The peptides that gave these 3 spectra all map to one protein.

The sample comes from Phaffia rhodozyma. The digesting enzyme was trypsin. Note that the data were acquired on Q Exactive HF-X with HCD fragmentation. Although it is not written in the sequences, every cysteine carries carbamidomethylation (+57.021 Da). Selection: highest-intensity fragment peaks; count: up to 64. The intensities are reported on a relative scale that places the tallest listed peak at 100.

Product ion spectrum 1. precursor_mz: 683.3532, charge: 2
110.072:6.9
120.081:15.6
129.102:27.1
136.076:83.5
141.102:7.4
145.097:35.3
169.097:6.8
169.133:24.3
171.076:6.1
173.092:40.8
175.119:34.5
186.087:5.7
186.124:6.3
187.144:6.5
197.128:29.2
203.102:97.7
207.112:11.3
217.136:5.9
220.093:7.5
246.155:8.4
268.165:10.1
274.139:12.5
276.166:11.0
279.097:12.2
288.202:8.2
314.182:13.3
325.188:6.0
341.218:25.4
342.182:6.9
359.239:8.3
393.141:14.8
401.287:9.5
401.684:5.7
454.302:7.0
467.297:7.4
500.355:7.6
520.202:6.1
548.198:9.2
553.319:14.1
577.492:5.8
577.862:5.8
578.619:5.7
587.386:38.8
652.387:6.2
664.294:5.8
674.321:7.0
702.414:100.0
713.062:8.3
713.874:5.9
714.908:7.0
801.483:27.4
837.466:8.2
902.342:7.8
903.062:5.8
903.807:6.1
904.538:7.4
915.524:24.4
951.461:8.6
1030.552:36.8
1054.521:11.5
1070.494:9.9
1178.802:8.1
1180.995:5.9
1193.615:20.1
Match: TAYDNVN[+0.9840]SVLIR
Chance of being right: 99%
Fragment assignments: Imm-Y (136.08), a2 (145.10), b2 (173.09), y1 (175.12), int YD (279.10), y2 (288.20), int YDN (393.14), y3 (401.29), y4 (500.36), b5-NH3 (548.20), y5 (587.39), b6 (664.29), y6 (702.41), y7 (801.48), y8 (915.52), y9 (1030.55), y10 (1193.62)

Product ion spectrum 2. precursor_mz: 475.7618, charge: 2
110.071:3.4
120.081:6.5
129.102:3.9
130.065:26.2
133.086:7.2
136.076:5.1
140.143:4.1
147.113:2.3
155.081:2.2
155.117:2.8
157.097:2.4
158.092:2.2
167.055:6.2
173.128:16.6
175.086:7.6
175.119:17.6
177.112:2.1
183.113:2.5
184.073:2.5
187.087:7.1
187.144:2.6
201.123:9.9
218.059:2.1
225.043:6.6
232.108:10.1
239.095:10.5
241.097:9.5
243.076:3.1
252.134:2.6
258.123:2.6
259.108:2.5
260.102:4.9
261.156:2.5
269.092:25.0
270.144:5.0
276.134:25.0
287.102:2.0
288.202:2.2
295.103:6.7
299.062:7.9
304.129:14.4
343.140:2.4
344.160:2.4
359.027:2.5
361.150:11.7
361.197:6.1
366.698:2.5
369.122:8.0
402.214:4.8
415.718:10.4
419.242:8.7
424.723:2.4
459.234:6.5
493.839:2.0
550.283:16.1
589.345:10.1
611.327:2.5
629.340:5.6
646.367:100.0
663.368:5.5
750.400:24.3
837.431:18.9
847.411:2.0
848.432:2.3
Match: LSSLMMLR
Chance of being right: 99%
Fragment assignments: y1-NH3 (158.09), a2 (173.13), y1 (175.12), b2-H2O (183.11), b2 (201.12), b3-H2O (270.14), y2 (288.20), y6-H2O++ (366.70), y3-NH3 (402.21), y3 (419.24), y4 (550.28), y5 (663.37), y6 (750.40), y7 (837.43)

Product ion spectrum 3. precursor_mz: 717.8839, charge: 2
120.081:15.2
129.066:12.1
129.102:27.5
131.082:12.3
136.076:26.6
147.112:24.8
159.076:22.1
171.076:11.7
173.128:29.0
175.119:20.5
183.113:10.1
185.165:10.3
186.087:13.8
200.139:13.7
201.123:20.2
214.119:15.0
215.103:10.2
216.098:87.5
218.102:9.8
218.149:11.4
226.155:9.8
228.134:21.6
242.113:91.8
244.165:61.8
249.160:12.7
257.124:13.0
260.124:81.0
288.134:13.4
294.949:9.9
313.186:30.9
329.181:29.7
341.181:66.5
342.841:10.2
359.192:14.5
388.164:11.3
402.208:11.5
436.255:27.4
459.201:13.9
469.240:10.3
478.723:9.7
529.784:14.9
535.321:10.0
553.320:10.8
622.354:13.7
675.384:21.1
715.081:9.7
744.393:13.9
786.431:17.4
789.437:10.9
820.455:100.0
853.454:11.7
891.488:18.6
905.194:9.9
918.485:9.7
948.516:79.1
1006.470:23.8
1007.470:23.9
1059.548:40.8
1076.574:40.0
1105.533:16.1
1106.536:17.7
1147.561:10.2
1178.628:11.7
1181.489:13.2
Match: SATVQGAPTSVFAAK
Chance of being right: 99%
Fragment assignments: Imm-F (120.08), int GA (129.07), y1-H2O (129.10), a2 (131.08), y1 (147.11), b2 (159.08), int QG (186.09), y2-H2O (200.14), y2-NH3 (201.12), y2 (218.15), int VQ (228.13), b3-H2O (242.11), int QGA (257.12), b3 (260.12), int TVQ (329.18), b4-H2O (341.18), b4 (359.19), y4 (436.26), b5-H2O (469.24), y11-H2O++ (529.78), y5 (535.32), y6 (622.35), y8 (820.46), y9 (891.49), y10 (948.52), y11-NH3 (1059.55), y11 (1076.57)

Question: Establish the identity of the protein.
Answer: Isocitrate dehydrogenase [NAD] subunit 2, mitochondrial (IDH, A0A0F7SJG1).

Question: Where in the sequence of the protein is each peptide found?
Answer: SATVQGAPTSVFAAK (27-41), TAYDNVNSVLIR (150-161), LSSLMMLR (325-332).

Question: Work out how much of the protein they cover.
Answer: In residues: 35 of 379, or 9%.